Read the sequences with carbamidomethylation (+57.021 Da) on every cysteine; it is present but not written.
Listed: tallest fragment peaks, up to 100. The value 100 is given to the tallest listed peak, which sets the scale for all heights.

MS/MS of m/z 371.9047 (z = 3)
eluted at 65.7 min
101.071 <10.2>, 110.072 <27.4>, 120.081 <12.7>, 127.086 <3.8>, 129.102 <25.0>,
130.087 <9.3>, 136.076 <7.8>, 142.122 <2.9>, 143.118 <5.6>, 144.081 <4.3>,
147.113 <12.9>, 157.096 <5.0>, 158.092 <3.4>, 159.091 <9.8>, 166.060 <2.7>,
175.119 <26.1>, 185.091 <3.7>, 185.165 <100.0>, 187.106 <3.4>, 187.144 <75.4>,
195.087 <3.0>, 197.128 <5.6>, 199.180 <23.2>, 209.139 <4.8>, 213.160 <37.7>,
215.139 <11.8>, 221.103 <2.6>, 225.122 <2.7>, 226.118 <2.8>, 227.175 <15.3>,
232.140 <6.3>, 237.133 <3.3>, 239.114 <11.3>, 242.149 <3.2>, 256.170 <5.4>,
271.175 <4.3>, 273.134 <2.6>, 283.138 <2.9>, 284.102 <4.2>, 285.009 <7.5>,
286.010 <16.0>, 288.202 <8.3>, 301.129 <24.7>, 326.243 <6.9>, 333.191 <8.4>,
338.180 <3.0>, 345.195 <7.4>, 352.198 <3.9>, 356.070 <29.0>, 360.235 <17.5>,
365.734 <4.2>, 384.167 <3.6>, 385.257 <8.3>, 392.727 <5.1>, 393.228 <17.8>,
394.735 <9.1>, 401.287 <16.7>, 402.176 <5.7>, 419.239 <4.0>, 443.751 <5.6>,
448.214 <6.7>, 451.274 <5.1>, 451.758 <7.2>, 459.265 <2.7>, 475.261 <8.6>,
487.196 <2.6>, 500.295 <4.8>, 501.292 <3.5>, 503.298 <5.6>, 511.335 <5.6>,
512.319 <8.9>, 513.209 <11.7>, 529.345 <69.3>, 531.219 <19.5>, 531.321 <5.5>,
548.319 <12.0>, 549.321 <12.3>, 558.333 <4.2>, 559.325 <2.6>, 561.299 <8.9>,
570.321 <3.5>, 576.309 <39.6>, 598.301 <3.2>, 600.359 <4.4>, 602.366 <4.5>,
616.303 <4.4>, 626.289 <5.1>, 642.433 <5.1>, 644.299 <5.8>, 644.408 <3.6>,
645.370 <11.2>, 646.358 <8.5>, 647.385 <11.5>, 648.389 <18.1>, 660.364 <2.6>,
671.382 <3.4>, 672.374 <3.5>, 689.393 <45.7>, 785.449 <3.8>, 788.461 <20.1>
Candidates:
- VLIVITDGRK (prob. 99%)
Modifications: none | Theoretical neutral mass: 1112.6917 Da | Intensity explained: 30% | Protein match: Integrin alpha-X (Itgax, Q9QXH4) | Protein's organism: Mus musculus | Neutral mass: 1112.692 Da | Order not shown by the fragments: V1-L2, G8-R9
What each peak is: 185.165 -> a_2 | 689.393 -> y_6 | 576.309 -> y_5 | 213.160 -> b_2 | 129.102 -> y_1-H2O | 788.461 -> y_7 | 360.235 -> y_3 | 147.113 -> y_1 | 130.087 -> y_1-NH3 | 394.735 -> y_7^2 | 475.261 -> y_4 | 326.243 -> b_3 | 451.274 -> y_8^2 | 671.382 -> y_6-H2O

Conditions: The sample was sourced from Mus musculus. Sample conditions: genotype: wild type; material: lung; extract: integral membrane fraction (carbonate-extracted); time: adult. Enzyme used for proteolysis: trypsin.